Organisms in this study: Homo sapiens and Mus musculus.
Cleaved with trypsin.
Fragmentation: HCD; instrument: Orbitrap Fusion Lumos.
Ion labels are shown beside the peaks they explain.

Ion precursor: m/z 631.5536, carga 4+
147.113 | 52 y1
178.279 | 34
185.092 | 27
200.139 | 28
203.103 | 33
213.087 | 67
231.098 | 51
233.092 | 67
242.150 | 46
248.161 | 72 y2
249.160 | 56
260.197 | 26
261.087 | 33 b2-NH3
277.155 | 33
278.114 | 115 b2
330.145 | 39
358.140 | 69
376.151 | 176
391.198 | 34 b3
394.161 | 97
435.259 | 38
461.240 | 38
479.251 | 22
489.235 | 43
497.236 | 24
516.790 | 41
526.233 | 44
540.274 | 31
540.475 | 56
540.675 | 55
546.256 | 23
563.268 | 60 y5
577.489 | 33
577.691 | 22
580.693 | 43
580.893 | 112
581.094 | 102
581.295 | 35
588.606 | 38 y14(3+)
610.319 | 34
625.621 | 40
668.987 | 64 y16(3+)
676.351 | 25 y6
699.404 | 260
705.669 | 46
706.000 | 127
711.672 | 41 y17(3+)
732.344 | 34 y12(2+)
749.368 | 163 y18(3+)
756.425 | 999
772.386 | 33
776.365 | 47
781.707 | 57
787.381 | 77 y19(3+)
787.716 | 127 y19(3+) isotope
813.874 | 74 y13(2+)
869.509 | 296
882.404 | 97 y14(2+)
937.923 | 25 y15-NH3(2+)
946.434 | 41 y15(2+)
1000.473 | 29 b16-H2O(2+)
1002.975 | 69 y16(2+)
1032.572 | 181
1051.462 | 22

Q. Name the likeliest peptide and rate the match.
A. YNLQLQHYC(cam)ERDNLIGEETK, probability 99%
Likely co-fragmented peptide: ETYLGPNEVLK, charge 2, m/z 631.83; its peaks: b2 231.10, y2 260.20, b3 394.16, y6 699.40, y7 756.43, y8 869.51, y9 1032.57